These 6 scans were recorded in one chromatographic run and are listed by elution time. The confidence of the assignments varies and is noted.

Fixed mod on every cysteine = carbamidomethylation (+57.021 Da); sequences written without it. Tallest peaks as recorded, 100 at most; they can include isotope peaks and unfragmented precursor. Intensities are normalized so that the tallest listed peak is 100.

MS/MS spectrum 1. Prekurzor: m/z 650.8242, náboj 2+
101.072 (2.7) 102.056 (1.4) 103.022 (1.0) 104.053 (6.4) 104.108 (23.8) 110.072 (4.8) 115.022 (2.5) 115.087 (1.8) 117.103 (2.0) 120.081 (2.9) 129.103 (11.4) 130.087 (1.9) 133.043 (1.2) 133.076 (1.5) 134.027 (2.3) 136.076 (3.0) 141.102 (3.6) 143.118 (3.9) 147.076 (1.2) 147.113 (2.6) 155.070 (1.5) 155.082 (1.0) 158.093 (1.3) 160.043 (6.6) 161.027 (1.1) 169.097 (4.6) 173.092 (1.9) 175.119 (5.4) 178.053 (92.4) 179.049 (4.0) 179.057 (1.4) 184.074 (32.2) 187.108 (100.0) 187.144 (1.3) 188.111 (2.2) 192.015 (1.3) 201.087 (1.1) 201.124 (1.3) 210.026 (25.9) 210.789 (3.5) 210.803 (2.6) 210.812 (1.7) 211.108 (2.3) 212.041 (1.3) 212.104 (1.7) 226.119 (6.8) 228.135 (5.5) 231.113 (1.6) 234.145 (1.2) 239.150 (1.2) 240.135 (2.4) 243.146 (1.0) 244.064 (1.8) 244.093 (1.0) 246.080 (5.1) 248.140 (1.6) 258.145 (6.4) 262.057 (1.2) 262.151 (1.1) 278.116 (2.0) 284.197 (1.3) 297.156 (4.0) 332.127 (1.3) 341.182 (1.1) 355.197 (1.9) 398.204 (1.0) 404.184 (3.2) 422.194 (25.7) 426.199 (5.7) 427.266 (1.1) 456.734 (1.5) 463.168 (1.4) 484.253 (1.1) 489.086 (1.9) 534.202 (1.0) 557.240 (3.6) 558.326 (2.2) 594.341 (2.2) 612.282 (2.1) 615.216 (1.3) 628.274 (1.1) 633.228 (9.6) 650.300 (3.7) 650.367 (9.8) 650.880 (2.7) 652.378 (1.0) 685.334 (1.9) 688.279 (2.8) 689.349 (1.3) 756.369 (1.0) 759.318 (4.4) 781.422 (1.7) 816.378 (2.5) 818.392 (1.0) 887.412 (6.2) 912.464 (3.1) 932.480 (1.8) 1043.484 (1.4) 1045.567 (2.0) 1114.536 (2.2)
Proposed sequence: VQKPQAEMMAPA
Conf.: fair, 75%
Assigned peaks:
101.07  imm(Q)
102.06  imm(E)
104.05  imm(M)
169.10  y2-H2O
187.11  y2
188.11  y2 isotope
211.11  b2-NH3
228.14  b2
240.14  y3-H2O
258.15  y3
297.16  int(PQA)
332.13  int(AEM)
426.20  int(PQAE)
456.73  b8 2+
463.17  int(AEMM)
557.24  int(PQAEM)
688.28  int(PQAEMM)
781.42  b7
912.46  b8
1114.54  b10

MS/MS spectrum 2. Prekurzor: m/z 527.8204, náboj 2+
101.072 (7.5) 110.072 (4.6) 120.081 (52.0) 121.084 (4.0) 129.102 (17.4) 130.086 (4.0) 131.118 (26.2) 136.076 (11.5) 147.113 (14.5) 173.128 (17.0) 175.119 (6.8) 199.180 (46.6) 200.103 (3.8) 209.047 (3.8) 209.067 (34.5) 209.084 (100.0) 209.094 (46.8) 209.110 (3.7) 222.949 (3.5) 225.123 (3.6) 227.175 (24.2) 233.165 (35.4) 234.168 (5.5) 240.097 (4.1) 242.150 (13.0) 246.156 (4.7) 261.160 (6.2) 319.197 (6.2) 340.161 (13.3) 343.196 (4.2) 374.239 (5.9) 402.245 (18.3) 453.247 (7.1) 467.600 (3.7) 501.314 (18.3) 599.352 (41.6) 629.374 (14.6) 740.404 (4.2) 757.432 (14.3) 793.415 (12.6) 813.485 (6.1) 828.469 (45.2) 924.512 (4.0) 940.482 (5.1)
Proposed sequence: LLAQQVGVAR
Conf.: good, 95%
Molecular formula: C46H83N15O13 | Monoisotopic mass: 1053.6295 Da | Matched intensity: 28%
Assigned peaks:
101.07  imm(Q)
175.12  y1
199.18  a2
227.18  b2
246.16  y2
402.25  y4
501.31  y5
629.37  y6
740.40  y7-NH3
757.43  y7
828.47  y8

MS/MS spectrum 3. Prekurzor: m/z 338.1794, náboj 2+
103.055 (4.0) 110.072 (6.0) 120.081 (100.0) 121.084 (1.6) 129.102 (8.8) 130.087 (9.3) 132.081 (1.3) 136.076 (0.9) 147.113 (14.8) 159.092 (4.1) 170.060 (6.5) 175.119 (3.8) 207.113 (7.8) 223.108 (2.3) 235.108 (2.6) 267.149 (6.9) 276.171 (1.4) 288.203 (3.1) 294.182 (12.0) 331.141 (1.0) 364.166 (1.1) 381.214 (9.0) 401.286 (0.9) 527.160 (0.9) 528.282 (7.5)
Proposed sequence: not identified

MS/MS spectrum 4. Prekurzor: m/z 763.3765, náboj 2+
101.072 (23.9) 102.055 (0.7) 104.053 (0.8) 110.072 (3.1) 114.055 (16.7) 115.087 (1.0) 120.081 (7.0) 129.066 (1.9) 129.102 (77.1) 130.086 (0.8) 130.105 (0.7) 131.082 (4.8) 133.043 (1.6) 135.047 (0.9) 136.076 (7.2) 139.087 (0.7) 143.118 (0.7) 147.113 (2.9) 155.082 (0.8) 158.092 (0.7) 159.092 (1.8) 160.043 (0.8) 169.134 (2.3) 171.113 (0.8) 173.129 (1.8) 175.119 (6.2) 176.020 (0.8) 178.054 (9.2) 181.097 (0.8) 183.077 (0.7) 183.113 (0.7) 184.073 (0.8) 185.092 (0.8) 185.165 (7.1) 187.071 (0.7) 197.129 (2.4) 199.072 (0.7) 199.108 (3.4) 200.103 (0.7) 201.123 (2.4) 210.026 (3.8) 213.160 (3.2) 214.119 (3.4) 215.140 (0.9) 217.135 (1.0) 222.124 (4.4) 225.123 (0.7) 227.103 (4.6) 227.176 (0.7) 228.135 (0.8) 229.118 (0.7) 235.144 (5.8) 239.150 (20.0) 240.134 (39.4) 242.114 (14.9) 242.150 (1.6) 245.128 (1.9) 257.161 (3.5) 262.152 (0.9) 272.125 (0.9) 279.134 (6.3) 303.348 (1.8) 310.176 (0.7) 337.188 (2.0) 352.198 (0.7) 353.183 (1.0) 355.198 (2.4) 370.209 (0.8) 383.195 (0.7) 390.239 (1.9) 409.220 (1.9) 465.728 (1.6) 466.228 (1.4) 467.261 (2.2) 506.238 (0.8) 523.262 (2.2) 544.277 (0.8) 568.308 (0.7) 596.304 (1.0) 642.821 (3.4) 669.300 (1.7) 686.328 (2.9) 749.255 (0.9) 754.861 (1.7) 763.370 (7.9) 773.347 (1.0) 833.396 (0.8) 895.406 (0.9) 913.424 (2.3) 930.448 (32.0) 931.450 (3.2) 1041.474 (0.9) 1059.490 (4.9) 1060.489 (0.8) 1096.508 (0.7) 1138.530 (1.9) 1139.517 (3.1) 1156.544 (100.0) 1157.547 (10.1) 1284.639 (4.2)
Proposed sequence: unassigned

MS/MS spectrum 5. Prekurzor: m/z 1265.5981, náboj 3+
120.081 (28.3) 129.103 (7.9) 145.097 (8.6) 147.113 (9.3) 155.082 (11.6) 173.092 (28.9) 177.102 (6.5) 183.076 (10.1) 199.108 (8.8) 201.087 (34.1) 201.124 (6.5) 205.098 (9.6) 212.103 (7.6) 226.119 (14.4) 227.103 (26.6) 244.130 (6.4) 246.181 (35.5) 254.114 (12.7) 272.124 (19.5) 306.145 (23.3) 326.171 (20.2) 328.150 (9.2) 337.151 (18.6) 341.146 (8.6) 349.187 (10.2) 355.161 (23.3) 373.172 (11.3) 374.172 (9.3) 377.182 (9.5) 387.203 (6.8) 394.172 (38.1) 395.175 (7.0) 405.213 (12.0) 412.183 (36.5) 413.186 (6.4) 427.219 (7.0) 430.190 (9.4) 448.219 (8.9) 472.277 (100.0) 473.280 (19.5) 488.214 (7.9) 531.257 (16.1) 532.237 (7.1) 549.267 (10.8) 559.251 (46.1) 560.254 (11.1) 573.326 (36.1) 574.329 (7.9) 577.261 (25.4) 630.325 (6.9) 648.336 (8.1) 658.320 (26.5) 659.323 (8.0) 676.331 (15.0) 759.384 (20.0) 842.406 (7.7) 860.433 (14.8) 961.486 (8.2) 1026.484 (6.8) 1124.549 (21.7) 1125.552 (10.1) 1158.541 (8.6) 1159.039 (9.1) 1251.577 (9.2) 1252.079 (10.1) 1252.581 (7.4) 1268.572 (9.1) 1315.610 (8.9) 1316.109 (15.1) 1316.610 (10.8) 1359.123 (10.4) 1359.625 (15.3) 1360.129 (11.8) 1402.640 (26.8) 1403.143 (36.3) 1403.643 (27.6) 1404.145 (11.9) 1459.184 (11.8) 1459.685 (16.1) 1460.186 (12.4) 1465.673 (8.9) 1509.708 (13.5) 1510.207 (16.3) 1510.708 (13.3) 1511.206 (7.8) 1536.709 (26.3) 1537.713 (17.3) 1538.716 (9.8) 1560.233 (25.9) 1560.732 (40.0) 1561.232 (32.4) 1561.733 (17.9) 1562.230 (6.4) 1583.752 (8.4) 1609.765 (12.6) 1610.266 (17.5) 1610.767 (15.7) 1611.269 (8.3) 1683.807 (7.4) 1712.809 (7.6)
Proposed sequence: none found

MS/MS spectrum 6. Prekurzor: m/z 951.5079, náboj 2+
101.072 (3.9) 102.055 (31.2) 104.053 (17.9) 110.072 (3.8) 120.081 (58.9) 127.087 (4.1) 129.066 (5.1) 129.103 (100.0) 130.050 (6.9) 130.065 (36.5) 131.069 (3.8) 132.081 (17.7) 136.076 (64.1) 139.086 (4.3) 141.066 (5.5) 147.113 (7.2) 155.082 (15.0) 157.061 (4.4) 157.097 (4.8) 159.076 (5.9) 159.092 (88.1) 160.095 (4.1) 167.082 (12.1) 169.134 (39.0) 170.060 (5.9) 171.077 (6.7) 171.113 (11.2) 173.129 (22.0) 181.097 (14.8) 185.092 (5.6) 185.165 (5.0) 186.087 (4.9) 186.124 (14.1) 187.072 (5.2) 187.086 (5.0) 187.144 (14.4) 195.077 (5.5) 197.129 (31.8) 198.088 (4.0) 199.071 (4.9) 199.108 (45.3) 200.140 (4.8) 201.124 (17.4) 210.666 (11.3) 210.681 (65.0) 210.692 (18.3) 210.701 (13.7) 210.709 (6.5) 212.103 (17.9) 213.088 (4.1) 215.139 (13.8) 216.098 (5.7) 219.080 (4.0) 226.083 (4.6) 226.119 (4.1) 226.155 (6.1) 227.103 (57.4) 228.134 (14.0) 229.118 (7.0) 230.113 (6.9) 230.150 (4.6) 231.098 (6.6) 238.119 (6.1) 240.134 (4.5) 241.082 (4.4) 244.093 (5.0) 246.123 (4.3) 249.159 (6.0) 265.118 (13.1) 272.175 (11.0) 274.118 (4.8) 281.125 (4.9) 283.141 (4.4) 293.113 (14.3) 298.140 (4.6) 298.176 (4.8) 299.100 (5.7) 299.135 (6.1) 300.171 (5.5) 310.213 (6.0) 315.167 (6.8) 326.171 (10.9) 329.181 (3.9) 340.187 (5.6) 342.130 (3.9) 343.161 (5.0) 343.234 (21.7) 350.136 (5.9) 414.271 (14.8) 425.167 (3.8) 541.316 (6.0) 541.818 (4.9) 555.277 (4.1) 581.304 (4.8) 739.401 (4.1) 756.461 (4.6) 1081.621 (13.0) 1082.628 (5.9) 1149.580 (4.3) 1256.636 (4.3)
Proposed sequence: unknown

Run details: The origin of the sample is Macrostomum lignano. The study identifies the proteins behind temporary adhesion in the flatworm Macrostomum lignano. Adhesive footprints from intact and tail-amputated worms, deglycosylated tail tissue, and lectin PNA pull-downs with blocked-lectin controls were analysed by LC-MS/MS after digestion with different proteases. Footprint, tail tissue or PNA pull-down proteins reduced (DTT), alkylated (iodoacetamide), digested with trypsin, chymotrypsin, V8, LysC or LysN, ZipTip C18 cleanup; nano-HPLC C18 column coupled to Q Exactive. Sample conditions: strain: DV1; material: tail tissue; extract: deglycosylated. enzyme=trypsin. Which instrument and fragmentation? Q Exactive and HCD.